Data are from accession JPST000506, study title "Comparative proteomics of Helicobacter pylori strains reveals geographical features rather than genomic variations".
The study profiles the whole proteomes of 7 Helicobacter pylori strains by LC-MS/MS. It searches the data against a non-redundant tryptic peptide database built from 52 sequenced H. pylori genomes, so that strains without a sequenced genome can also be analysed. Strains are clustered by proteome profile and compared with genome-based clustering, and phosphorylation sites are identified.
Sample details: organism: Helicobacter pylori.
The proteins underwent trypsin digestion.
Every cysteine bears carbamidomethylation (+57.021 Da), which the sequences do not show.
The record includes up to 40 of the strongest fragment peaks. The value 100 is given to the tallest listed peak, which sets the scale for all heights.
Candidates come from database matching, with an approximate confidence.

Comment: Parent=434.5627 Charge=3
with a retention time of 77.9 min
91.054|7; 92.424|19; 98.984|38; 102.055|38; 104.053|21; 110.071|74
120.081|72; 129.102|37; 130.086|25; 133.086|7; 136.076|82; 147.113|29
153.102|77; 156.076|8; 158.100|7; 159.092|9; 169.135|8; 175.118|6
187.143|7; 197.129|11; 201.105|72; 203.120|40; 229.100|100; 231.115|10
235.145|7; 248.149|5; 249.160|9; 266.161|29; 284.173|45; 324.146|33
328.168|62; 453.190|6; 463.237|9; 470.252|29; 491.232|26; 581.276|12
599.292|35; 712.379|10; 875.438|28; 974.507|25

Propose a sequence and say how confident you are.
VPMVYIEWHK
ID confidence: firm

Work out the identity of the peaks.
147.113: y1 | 284.173: y2 | 470.252: y3 | 599.292: y4 | 712.379: y5 | 875.438: y6 | 974.507: y7 | 197.129: b2 | 328.168: b3 | 129.102: y1-H2O | 130.086: y1-NH3 | 266.161: y2-H2O | 581.276: y4-H2O | 169.135: a2 | 201.105: int(PM-CO) | 203.120: int(MV-CO) | 229.100: int(PM) | 231.115: int(MV) | 324.146: int(WH) | 453.190: int(EWH) | 491.232: int(PMVY) | 102.055: Imm-E | 104.053: Imm-M | 110.071: Imm-H | 136.076: Imm-Y | 159.092: Imm-W

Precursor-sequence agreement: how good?
With a calculated m/z of 434.5619, the error comes to +1.9 ppm.

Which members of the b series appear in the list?
b2 and b3.